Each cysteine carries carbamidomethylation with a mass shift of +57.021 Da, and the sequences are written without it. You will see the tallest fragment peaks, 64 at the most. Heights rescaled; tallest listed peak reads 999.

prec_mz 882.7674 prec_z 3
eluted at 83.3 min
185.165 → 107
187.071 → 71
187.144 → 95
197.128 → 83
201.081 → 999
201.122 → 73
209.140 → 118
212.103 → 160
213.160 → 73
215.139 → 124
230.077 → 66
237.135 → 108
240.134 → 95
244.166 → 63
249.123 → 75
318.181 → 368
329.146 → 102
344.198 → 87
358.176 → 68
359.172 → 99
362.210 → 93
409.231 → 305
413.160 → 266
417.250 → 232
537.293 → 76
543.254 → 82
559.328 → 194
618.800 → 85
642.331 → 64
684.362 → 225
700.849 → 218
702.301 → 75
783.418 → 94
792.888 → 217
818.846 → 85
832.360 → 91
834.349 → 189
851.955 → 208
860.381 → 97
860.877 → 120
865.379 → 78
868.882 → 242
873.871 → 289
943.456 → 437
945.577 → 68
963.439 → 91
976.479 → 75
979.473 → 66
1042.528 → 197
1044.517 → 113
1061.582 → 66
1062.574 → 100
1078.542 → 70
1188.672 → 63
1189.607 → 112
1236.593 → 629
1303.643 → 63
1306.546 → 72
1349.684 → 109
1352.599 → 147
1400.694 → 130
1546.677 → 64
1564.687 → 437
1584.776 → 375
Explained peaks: 409.231 y3 +PHR, 537.293 y4 +Q, 684.362 y5 +F, 783.418 y6 +V, 943.456 y7 +C, 1042.528 y8 +V, 1189.607 y9 +F, 1303.643 y10 +N, 1400.694 y11 +P, 700.849 y11++, 1584.776 y13 +PS, 792.888 y13++, 215.139 b2 +LT, 362.210 b3 +F, 963.439 b9, 1236.593 b22++, 197.128 b2-H2O, 344.198 b3-H2O, 1044.517 b10-H2O, 187.144 a2, 329.146 internal-DVN, 359.172 internal-PNF, 543.254 internal-PSPNF
Ranking:
#1 LTFTGDVNDVPSPNFVCVFQPHR | near certain, 99%
Formula: C119H176N32O35S
Calculated mass: 2645.2697 Da
Share of listed intensity explained: 40%
Bond coverage: 14 of 22
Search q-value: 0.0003
Protein: 6-phosphogluconolactonase (Esi_0386_0016, D8LM58)
Position in protein: 314-336
Residues the ladder does not order: L1-T2, T4-D9, P11-S12, P21-H22

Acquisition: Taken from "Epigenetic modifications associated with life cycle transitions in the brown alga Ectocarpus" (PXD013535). Origin (species): Ectocarpus siliculosus. Sample details: strain: Ec32; material: histones from isolated nuclei; extract: acid-extracted histones, SDS-PAGE gel band, protease digest. Protein digestion was performed with trypsin. Spectra from Q Exactive HF-X, fragmentation method HCD.